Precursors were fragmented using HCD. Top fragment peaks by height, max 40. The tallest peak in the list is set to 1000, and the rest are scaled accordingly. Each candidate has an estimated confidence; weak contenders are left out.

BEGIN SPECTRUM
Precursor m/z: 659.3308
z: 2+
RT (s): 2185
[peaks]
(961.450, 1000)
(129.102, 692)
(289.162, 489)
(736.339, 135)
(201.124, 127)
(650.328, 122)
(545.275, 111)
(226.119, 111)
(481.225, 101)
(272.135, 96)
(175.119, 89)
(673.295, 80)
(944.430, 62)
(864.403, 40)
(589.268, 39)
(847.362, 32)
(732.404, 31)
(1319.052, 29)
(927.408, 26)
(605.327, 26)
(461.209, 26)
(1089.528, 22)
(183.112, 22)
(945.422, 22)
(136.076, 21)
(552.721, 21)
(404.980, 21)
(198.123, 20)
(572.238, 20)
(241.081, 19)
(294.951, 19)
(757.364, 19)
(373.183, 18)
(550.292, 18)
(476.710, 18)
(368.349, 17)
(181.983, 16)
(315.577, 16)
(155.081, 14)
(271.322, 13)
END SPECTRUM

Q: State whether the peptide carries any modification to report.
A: Modifications to report: none.

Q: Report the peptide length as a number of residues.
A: 11 residues.

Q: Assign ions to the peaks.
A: y1 = 175.119; int. PQ-CO = 198.123; a2 = 201.124; int. PQ = 226.119; y2-NH3 = 272.135; y2 = 289.162; y4 = 461.209; y8^2 = 481.225; y9^2 = 545.275; y5-NH3 = 572.238; y5 = 589.268; precursor-H2O^2 = 650.328; int. PQFQGD = 673.295; y6 = 736.339; y7-NH3 = 847.362; y7 = 864.403; y8-NH3 = 944.430; y8 = 961.450; y9 = 1089.528

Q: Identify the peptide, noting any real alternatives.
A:
* EVKPQFQGDNR	0.99